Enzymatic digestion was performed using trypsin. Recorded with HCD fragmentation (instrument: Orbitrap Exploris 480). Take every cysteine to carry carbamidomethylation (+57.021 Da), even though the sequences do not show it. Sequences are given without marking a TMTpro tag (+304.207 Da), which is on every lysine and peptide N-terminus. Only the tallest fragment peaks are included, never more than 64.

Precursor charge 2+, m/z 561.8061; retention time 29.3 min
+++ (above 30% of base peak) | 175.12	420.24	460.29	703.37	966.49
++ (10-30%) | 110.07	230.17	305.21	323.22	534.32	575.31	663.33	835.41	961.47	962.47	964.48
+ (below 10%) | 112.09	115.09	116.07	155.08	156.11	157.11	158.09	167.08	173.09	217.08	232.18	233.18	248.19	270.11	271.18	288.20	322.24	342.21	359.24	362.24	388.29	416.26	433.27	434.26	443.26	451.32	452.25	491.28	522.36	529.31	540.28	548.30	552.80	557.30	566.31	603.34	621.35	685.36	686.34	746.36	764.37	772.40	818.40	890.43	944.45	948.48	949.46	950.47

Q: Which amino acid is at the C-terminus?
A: Arginine (R)

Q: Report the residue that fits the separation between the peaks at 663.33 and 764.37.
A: The peaks are 101.04 apart, matching threonine (T) with residue mass 101.05.

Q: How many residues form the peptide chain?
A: 7 residues long.

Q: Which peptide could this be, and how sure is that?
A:
* DQDTAIR [very strong]

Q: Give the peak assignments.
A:
175.12 y1
288.20 y2
359.24 y3
460.29 y4
575.31 y5
703.37 y6
420.24 b1
548.30 b2
663.33 b3
764.37 b4
835.41 b5
157.11 y1-H2O
158.09 y1-NH3
271.18 y2-NH3
342.21 y3-NH3
443.26 y4-NH3
557.30 y5-H2O
685.36 y6-H2O
686.34 y6-NH3
746.36 b4-H2O
552.80 precursor-H2O++
155.08 internal TA-H2O
173.09 internal TA
217.08 internal DT
112.09 immonium R-NH3
305.21 intact tag

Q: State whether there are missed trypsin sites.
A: No site was missed.